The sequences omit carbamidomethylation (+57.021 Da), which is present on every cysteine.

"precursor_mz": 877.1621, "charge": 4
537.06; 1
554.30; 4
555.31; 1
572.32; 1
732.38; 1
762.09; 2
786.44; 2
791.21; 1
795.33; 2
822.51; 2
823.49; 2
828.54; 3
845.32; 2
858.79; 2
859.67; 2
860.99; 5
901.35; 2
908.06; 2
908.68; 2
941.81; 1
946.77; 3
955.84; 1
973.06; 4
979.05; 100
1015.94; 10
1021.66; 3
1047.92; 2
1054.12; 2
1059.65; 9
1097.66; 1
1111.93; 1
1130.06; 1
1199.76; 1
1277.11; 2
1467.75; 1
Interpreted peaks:
m/z 1047.92: y19 2+
m/z 860.99: y23 3+
m/z 979.05: y27 3+
m/z 1059.65: y29 3+
m/z 554.30: b5-H2O
m/z 1015.94: y28-NH3 3+ or y28-H2O 3+
m/z 555.31: b5-H2O isotope
Proposed sequence: ESLNQPDAADELEQHIYSMIEHGQTTADLGGK[Label:13C(6)15N(2)]
ID confidence: 90%
PTMs: a heavy SILAC label on K32; Chemical formula: C141[13C]6H229N39[15N]2O56S; Calculated mass: 3504.6195 Da; Precursor error: -0.0 ppm; Explained intensity: 72%; Cleavages seen: 4 of 31; From protein: 3-isopropylmalate dehydrogenase (leuB, A0A0H3KE25); Position in protein: 301-332; Species: Staphylococcus aureus; Precursor neutral mass: 3504.619 Da; Residues whose order the peaks leave open: E1-L3, N4-Q5, P6-A9, D10-E13, Q14-K32

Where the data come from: Species of origin: Staphylococcus aureus subsp. aureus str. Newman. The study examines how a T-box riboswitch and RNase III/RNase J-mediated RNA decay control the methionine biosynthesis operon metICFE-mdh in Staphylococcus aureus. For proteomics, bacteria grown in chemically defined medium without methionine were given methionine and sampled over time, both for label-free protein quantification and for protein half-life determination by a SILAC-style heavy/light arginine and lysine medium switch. Sample conditions: strain: Newman; material: cells; medium: chemically defined medium without methionine; treatment: methionine addition after methionine deprivation; dose: 10 mM methionine. Protein digestion was performed with trypsin. The fragment scans are low resolution (about ±0.5 m/z).